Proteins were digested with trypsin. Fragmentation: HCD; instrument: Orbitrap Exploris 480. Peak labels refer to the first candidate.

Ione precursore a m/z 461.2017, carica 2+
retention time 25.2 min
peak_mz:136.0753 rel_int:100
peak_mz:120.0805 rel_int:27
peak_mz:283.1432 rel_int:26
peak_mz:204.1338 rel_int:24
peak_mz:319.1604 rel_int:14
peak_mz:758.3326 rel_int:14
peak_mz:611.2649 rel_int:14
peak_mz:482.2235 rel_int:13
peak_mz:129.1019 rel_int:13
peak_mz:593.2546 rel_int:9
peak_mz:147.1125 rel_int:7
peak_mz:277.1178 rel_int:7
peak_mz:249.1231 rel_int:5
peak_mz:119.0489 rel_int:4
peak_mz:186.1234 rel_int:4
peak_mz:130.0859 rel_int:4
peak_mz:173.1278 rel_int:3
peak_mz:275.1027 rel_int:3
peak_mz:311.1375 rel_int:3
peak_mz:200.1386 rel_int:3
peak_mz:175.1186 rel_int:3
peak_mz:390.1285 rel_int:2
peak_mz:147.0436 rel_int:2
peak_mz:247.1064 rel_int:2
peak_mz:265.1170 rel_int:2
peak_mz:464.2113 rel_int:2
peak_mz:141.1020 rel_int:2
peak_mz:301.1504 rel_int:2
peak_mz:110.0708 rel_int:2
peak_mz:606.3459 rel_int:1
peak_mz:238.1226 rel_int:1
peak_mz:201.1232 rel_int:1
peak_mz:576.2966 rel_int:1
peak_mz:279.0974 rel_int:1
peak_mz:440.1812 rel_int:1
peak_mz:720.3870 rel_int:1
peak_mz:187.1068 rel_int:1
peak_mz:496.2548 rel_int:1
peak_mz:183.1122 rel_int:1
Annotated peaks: 147.11 -> y1 +K | 204.13 -> y2 +G | 319.16 -> y3 +D | 482.22 -> y4 +Y | 611.26 -> y5 +E | 758.33 -> y6 +F | 311.14 -> b2 +YF | 440.18 -> b3 +E | 129.10 -> y1-H2O | 130.09 -> y1-NH3 | 186.12 -> y2-H2O | 187.11 -> y2-NH3 | 301.15 -> y3-H2O | 464.21 -> y4-H2O | 593.25 -> y5-H2O | 283.14 -> a2 | 249.12 -> internal FE-CO | 277.12 -> internal FE | 279.10 -> internal YD | 120.08 -> imm(F) | 136.08 -> imm(Y)
Top candidate: YFEYDGK 99%
Molecular formula: C44H56N8O14 | Theoretical neutral mass: 920.3916 Da | Precursor error: -3.0 ppm | Matched intensity: 89% | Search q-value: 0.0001 | Neutral mass: 920.389 Da